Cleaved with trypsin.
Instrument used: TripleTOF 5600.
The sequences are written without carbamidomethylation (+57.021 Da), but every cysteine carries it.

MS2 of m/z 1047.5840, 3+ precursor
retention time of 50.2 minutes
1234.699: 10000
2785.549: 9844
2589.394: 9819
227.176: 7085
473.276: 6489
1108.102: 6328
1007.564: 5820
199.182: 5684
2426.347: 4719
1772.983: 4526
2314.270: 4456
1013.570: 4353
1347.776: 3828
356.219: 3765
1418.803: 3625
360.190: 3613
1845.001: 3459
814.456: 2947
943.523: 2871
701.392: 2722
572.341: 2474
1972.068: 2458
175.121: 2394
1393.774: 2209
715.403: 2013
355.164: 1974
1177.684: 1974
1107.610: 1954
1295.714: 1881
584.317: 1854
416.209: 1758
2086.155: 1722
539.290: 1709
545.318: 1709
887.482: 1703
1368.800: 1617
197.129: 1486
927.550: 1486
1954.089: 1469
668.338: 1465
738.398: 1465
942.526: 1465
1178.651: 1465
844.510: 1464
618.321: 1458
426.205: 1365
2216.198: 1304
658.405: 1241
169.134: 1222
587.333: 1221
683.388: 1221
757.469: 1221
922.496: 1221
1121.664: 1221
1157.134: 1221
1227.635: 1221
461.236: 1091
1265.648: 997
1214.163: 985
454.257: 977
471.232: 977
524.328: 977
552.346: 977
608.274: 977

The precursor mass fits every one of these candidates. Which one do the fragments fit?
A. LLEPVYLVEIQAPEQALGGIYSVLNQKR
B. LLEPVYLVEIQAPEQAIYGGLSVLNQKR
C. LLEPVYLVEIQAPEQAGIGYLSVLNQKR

A, which is LLEPVYLVEIQAPEQALGGIYSVLNQKR.

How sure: very strong
Matched peaks: y1 175.121 | y4 545.318 | y5 658.405 | y6 757.469 | y7 844.510 | y8 1007.564 | y10 1177.684 | y11 1234.699 | y12 1347.776 | y13 1418.803 | y16 1772.983 | y17(2+) 922.496 | y18 1972.068 | y20(2+) 1107.610 | y21(2+) 1157.134 | y22 2426.347 | y23 2589.394 | y25 2785.549 | b2 227.176 | b3 356.219 | b5 552.346 | b6 715.403 | b8 927.550 | b12 1368.800 | y13-17(2+) 701.392 | y18-18 1954.089 | a2 199.182 | int(PV-28) 169.134 | int(PV) 197.129 | int(PEQ) 355.164 | int(PVY) 360.190 | int(PVYL) 473.276